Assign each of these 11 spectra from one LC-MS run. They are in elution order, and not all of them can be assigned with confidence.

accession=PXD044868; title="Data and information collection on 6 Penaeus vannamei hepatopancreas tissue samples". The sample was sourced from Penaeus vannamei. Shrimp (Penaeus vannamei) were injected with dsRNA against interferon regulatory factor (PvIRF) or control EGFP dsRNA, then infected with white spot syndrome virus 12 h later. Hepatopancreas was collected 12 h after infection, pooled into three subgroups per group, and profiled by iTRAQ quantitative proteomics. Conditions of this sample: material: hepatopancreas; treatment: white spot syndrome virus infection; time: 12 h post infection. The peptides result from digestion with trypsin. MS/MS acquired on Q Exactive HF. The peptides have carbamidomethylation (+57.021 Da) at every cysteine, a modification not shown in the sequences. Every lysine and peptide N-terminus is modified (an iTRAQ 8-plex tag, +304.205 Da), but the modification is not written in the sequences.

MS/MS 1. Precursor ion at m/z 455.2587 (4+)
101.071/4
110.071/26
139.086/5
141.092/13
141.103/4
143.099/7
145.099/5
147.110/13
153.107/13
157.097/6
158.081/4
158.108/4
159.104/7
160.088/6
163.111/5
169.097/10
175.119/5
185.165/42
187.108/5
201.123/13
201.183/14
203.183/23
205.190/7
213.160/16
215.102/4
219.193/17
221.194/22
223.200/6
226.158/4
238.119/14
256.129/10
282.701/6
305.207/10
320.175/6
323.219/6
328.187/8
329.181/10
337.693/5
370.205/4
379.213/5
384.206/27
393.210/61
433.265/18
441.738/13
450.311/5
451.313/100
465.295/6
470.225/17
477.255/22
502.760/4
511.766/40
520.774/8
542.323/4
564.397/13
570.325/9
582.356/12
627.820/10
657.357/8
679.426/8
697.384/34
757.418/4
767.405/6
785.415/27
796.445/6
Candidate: QHSQPASVDLK
Probability correct: 90%
Modified residues: only the fixed ones
Fragment annotation: y1 at 451.313; b4^2 at 393.210; b7-H2O^2 at 511.766; b4-H2O^2 at 384.206; b4 at 785.415; imm(H) at 110.071; b6^2 at 477.255; b1 at 433.265; internal PAS-H2O at 238.119; y2 at 564.397; b5^2 at 441.738; internal PAS at 256.129; b9^2 at 627.820; b3^2 at 329.181; internal PA at 169.097; b2 at 570.325; y3 at 679.426; b3 at 657.357; b7^2 at 520.774; b4-H2O at 767.405; y2^2 at 282.701; b3-H2O^2 at 320.175; internal SV at 187.108; internal VD at 215.102; y1^2 at 226.158; imm(Q) at 101.071; internal PA-CO at 141.103; a4 at 757.418; a2 at 542.323

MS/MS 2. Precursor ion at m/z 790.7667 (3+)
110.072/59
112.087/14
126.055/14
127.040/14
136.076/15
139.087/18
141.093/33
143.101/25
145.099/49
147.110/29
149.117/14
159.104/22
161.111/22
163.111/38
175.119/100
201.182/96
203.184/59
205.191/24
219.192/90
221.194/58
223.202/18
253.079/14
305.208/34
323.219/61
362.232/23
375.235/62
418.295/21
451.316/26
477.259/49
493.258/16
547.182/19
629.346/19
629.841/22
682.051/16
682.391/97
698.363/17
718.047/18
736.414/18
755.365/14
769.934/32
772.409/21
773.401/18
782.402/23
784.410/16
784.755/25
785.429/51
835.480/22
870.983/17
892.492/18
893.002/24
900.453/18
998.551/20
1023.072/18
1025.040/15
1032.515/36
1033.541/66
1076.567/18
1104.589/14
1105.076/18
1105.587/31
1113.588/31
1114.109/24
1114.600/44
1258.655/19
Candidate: KARDEYVAQNPDSIR
Probability correct: 90%
Modified residues: only the fixed ones
Fragment annotation: y1 at 175.119; b13-NH3^2 at 1033.541; y3 at 375.235; b10^2 13C at 893.002; b9^2 at 835.480; b12^2 at 998.551; y8 at 900.453; b10^2 at 892.492; imm(Y) at 136.076; imm(R-NH3) at 112.087

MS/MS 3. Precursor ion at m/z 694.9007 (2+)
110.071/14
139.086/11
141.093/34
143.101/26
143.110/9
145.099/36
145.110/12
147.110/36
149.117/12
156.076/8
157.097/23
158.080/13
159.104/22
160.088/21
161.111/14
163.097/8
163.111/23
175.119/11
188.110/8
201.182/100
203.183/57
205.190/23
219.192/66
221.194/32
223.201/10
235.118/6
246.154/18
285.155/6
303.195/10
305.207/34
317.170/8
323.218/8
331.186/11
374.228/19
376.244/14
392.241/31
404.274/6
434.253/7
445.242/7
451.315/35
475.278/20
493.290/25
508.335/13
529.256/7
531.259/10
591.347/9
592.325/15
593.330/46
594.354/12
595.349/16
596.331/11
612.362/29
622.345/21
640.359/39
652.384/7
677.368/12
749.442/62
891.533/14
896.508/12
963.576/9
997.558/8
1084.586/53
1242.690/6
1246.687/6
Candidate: STFPGSGK
Probability correct: 99%
Modified residues: only the fixed ones
Fragment annotation: y5 at 749.442; b3 at 640.359; y1 at 451.315; b1 at 392.241; a3 at 612.362; b2 at 493.290; b3-H2O at 622.345; b2-H2O at 475.278; y2 at 508.335; y6 at 896.508; y7 at 997.558; y4 at 652.384

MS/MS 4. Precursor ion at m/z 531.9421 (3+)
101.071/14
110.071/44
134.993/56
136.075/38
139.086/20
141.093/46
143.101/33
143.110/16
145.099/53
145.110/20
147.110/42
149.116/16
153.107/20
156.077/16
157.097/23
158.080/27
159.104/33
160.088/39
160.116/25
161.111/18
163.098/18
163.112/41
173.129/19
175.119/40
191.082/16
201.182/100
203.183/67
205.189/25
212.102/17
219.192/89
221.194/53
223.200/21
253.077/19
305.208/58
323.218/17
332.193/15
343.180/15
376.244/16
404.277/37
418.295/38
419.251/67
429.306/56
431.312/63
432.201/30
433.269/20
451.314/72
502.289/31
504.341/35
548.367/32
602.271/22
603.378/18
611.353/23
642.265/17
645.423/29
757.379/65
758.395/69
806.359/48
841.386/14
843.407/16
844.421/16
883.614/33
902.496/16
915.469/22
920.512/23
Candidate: NLAGQPNYPCR
Probability correct: 90%
Modified residues: only the fixed ones
Fragment annotation: b1 at 419.251; y6 at 806.359; y1 at 175.119; imm(Y) at 136.075; a2 at 504.341; y3 at 432.201; b3 at 603.378; imm(Q) at 101.071

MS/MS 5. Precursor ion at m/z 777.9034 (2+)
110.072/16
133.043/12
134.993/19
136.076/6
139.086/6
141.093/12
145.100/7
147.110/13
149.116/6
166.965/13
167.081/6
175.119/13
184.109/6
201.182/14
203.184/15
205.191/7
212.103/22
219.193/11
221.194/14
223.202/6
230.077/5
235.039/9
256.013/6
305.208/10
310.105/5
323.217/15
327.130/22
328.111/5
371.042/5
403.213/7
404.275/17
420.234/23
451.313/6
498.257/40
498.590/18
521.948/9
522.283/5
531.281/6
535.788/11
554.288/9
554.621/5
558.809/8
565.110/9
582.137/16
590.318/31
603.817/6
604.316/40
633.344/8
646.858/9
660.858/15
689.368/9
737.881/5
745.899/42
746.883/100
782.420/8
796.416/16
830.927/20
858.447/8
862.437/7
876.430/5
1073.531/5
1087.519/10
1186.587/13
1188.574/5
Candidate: VNDQLM[+15.9949]MVER
Probability correct: 45%
Alternative assignments: VNDQLMM[+15.9949]VER, probability 45%
The fragments leave the site open.
Fragment annotation (best match): precursor-CH4SO^2 at 745.899; b1 at 404.275; y1 at 175.119; y9-CH4SO at 1087.519; y7-CH4SO at 858.447; b3 at 633.344

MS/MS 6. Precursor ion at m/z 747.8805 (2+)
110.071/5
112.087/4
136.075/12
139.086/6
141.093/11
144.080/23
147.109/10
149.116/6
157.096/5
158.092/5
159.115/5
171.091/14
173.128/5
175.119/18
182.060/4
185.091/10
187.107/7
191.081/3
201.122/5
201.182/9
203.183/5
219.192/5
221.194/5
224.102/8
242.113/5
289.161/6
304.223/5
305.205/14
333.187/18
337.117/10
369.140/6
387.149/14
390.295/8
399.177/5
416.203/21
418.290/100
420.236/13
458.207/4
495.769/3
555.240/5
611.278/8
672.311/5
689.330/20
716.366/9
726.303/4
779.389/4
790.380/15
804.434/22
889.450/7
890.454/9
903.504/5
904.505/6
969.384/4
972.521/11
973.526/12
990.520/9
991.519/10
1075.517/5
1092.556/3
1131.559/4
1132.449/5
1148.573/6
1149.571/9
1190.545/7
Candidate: DLMDQIGEGGR
Probability correct: 55%
Alternative assignments: DLMDQLGEGGR, probability 30%
The sequence fits with Ile and with Leu.
Fragment annotation (best match): y8^2 at 416.203; y1 at 175.119; b1 at 420.236; y7 at 716.366; y3 at 289.161; y10 at 1075.517; y1-NH3 at 158.092; b4 at 779.389; imm(R-NH3) at 112.087

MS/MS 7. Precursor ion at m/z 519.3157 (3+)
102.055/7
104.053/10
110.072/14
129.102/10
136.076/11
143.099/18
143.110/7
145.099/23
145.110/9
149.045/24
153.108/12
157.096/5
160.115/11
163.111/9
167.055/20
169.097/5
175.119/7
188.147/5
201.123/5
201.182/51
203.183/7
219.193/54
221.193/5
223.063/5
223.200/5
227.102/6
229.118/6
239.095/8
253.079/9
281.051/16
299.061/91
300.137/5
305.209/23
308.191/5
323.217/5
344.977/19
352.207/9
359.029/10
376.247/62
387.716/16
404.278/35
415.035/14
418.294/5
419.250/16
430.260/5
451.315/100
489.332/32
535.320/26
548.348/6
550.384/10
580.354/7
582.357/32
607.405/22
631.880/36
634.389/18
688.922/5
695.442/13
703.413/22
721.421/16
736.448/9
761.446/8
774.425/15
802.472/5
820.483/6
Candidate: VMVSVEGVK
Probability correct: 99%
Modified residues: only the fixed ones
Fragment annotation: y1 at 451.315; b1 at 404.278; b2 at 535.320; tag ion at 305.209; b4-H2O at 703.413; y3 at 607.405; b3 at 634.389; b4 at 721.421; y2 at 550.384; imm(M) at 104.053; y4 at 736.448; imm(E) at 102.055; b5 at 820.483; b5-H2O at 802.472

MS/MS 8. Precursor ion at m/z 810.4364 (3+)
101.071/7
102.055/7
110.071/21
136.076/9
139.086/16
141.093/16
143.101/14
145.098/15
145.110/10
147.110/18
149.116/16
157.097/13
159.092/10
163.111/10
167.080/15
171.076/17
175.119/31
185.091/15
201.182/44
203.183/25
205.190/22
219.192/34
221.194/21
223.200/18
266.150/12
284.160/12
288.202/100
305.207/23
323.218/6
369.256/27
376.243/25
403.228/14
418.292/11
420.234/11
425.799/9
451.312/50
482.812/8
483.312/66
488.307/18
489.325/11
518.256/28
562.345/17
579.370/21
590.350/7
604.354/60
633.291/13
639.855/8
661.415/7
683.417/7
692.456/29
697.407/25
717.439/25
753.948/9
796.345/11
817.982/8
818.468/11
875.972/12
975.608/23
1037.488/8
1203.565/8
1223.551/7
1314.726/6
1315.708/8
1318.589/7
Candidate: KIDIEGELQYNDDLR
Probability correct: 99%
Modified residues: only the fixed ones
Fragment annotation: y2 at 288.202; b3^2 at 483.312; y1 at 175.119; y4 at 518.256; b1^2 at 369.256; b7^2 at 697.407; y3 at 403.228; imm(Y) at 136.076; b8^2 at 753.948; b2^2 at 425.799; b9^2 at 817.982; imm(E) at 102.055; imm(Q) at 101.071

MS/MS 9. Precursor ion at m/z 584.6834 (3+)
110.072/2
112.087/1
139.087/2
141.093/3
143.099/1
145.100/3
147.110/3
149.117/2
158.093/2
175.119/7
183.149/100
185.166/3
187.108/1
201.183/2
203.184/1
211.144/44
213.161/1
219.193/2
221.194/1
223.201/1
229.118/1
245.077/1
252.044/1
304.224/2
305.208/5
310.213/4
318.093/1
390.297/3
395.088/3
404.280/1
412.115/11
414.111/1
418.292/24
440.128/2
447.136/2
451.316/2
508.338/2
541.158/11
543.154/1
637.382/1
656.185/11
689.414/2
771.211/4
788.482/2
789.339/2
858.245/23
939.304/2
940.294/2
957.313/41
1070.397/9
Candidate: VVEGVVEVEGK
Probability correct: 90%
Modified residues: only the fixed ones
Fragment annotation: y2 at 508.338; b4 at 689.414; b5 at 788.482; y1 at 451.316; y3 at 637.382; b1 at 404.280

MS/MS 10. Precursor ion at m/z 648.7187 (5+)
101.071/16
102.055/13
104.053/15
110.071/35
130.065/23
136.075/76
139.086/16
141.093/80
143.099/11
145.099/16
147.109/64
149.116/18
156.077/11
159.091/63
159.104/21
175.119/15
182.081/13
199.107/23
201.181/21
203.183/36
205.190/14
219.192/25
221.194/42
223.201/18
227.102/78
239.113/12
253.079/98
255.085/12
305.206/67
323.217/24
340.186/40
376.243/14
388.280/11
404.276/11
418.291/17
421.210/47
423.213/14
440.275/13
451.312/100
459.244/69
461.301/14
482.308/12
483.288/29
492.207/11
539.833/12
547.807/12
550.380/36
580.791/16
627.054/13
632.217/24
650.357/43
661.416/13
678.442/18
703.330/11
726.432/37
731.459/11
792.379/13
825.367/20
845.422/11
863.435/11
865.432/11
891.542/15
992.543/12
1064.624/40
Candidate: THYGGPWGMNEDYATDYWLQVK
Probability correct: 90%
Modified residues: only the fixed ones
Fragment annotation: y1 at 451.312; imm(Y) at 136.075; b6^2 at 459.244; imm(W) at 159.091; y2 at 550.380; imm(H) at 110.071; b12^2 at 825.367; y3 at 678.442; imm(Q) at 101.071; b8^2 at 580.791; imm(M) at 104.053; y3-NH3 at 661.416; imm(E) at 102.055; b10^2 at 703.330

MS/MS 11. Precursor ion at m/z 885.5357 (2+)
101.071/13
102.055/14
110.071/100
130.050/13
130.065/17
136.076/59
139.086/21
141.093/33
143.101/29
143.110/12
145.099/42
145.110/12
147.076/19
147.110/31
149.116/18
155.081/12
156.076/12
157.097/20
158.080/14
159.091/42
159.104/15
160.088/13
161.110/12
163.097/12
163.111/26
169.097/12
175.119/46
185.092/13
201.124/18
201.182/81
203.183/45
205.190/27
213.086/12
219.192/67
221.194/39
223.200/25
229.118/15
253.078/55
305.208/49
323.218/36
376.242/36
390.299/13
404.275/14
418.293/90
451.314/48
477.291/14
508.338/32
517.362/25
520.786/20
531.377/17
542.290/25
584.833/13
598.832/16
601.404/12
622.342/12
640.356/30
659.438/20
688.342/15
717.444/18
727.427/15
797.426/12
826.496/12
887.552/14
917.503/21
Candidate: LVAEGLLFDGK
Probability correct: 90%
Modified residues: only the fixed ones
Fragment annotation: b1 at 418.293; y1 at 451.314; y2 at 508.338; b2 at 517.362; b4 at 717.444; imm(E) at 102.055; b6 at 887.552; a1 at 390.299